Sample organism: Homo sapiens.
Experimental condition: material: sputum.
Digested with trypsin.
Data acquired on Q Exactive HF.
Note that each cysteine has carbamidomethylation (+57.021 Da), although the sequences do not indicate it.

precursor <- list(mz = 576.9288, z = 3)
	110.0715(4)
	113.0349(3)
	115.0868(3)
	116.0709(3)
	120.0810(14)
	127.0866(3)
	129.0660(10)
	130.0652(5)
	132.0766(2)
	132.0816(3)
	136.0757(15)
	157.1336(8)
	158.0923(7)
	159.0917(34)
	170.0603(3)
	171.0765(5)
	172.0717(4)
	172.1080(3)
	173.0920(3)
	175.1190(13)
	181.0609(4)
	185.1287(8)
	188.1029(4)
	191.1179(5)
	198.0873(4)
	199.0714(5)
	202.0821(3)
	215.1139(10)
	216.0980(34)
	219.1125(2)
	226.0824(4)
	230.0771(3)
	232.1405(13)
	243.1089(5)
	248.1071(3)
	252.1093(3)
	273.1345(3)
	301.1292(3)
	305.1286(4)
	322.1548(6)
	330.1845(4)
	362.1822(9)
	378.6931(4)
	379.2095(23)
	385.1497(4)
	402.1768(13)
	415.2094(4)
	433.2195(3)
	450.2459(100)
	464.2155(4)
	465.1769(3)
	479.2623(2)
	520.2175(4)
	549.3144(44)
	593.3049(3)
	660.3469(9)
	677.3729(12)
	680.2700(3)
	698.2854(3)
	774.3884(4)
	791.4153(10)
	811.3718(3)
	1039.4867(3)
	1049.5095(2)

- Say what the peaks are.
  y4 at 450.2459, y5 at 549.3144, imm W at 159.0917, b2 at 216.0980, y3 at 379.2095, imm Y at 136.0757, imm F at 120.0810, y2 at 232.1405, y1 at 175.1190, b3 at 402.1768, y6 at 677.3729, y2-NH3 at 215.1139, y7 at 791.4153, y6-NH3 at 660.3469, y3-NH3 at 362.1822, y1-NH3 at 158.0923, internal NQ at 243.1089, internal AF-CO at 191.1179, b2-NH3 at 199.0714, y7-NH3 at 774.3884, b2-H2O at 198.0873, b3-NH3 at 385.1497, internal NG at 172.0717, a2 at 188.1029, y4-NH3 at 433.2195, b5 at 680.2700, internal WYD at 465.1769, internal DN at 230.0771, internal SN at 202.0821, internal NW at 301.1292, internal NW-CO at 273.1345, internal AF at 219.1125, y10 at 1049.5095

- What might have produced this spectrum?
  - TNWYDNGSNQVAFGR (99%)

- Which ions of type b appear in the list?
  b2, b3 and b5.

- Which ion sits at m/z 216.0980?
  The ion at m/z 216.0980 is b2, corresponding to the first 2 residues (TN), charge 1+.

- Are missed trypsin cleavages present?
  No, none.

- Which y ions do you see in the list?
  y1, y2, y3, y4, y5, y6, y7 and y10.